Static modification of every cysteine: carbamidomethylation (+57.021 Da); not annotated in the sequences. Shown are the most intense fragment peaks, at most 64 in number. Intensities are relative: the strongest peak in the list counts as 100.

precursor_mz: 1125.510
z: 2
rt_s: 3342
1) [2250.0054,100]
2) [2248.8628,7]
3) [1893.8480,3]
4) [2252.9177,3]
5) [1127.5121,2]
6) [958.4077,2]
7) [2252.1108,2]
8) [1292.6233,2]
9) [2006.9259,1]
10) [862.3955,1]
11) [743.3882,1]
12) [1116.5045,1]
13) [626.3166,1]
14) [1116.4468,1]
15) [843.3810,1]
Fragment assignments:
862.3955 y8
1292.6233 y12
1893.8480 y19
2006.9259 y20 +L
843.3810 b9
958.4077 b10 +D
1116.5045 p-H2O++
2250.0054 p
Peptide: NELGTGPSSDPVSFSTESADPR, 60% / other, 40%
Observed mass: 2249.005 Da

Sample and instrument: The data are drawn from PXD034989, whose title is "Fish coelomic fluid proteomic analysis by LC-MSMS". The digestion used trypsin. Recorded on timsTOF Pro.